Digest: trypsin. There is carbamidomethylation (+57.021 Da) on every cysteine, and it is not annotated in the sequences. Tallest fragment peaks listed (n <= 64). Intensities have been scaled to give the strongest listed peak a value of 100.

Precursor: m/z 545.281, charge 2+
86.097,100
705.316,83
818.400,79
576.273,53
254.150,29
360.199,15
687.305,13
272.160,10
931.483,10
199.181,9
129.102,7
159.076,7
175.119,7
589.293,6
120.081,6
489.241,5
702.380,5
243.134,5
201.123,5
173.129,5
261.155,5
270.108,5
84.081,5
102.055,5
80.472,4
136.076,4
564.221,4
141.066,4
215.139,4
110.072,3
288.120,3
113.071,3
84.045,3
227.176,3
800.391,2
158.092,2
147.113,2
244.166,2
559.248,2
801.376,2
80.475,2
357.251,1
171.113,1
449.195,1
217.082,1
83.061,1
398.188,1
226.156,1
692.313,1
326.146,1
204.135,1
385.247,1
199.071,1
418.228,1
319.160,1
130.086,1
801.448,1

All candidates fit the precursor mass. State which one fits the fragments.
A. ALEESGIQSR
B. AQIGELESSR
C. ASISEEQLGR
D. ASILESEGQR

Chosen: D (ASILESEGQR).

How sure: 99%
Labelled peaks: {"imm. E-H2O": 84.045, "imm. L/I": 86.097, "imm. E": 102.055, "b2-H2O+": 141.066, "y1-NH3+": 158.092, "b2+": 159.076, "int SI-CO": 173.129, "y1+": 175.119, "int ES-H2O": 199.071, "int IL-CO": 199.181, "int SI": 201.123, "int LE-CO": 215.139, "int ES": 217.082, "int IL": 227.176, "int LE": 243.134, "a3+": 244.166, "b3-H2O+": 254.150, "b3+": 272.160, "a4+": 357.251, "y3+": 360.199, "b4+": 385.247, "y4+": 489.241, "y5-NH3+": 559.248, "y5+": 576.273, "y6-H2O+": 687.305, "y6+": 705.316, "y7-H2O+": 800.391, "y7-NH3+": 801.376, "y7+": 818.400, "y8+": 931.483}
Further peaks fit a co-eluting peptide: ASEVLGNVDGK [z=2] - y1+ 147.113, y2+ 204.135, b3+ 288.120, y3+ 319.160, y4+ 418.228, y6+ 589.293, y7+ 702.380, y8+ 801.448